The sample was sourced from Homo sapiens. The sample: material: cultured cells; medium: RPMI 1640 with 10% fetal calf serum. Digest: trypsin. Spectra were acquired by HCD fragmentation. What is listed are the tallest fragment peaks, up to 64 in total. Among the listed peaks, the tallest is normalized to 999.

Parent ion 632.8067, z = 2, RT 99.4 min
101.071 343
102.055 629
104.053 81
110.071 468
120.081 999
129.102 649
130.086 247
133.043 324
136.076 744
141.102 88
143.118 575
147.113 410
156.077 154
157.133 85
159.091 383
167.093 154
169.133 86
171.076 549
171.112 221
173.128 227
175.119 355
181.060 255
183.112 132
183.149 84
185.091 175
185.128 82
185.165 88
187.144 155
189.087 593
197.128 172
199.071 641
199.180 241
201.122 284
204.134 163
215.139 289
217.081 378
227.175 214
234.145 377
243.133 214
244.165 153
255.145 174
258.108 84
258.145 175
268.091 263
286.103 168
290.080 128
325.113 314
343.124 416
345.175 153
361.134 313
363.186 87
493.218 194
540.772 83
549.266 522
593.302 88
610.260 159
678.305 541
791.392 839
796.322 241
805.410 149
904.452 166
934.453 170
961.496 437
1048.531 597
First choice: (ac)-SSSGLLEWESK
Assignment confidence: secure, 99%
Modifications: acetylation on the N-terminus
Calculated mass: 1263.5983 Da
Protein: Heterogeneous nuclear ribonucleoprotein L (HNRNPL, P14866)
Location: 542-552
Organism: Homo sapiens
Fragment ions:
791.392	y6
129.102	y1-H2O
199.071	b2-H2O
102.055	a1
1048.531	y9
189.087	a2
143.118	GL-CO internal
678.305	y5
549.266	y4
961.496	y8
343.124	b4-H2O
147.113	y1
159.091	W immonium
217.081	b2
234.145	y2
361.134	b4
215.139	LE-CO internal
130.086	y1-NH3
199.180	LL-CO internal
171.112	GL internal
243.133	LE internal
227.175	LL internal
258.145	SGL internal
286.103	b3-H2O
345.175	y3-H2O
363.186	y3